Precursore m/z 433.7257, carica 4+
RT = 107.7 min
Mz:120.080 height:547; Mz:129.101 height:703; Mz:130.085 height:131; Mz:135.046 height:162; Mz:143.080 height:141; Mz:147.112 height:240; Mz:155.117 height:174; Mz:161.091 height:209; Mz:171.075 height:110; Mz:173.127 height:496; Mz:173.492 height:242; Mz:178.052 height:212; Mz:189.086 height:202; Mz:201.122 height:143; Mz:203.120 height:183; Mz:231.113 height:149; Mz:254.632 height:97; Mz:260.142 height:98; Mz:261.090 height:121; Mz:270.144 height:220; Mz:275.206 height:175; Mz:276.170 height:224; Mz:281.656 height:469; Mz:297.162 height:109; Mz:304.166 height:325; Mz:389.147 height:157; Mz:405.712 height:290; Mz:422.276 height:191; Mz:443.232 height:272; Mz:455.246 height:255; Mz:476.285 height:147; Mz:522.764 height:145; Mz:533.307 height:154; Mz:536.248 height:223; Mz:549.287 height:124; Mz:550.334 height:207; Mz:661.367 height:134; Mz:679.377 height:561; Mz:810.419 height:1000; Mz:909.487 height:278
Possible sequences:
  MKEFVSTVMEQFKK (99%)
Elemental formula: C78H126N18O22S2; Bonds covered: 10 of 13; Residues the ladder does not order: M1-K2, E3-F4, S6-T7
Assignments: 810.419 = y(6), 129.101 = y(1)-H2O, 679.377 = y(5), 120.080 = F immonium, 173.127 = internal-TV-CO, 405.712 = y(6)++, 909.487 = y(7), 455.246 = y(7)++, 147.112 = y(1), 276.170 = internal-FK, 536.248 = b(4), 161.091 = internal-ST-CO, 550.334 = y(4), 189.086 = internal-ST, 422.276 = y(3), 275.206 = y(2), 389.147 = internal-MEQ, 533.307 = y(4)-NH3, 201.122 = internal-TV, 661.367 = y(5)-H2O, 130.085 = y(1)-NH3, 549.287 = y(9)++, 261.090 = internal-ME, 171.075 = internal-ST-H2O, 260.142 = b(2)

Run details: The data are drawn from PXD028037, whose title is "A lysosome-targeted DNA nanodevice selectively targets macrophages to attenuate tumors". Sample: Mus musculus. The proteins had been digested by trypsin. Instrument and fragmentation method: Orbitrap Fusion Lumos, HCD.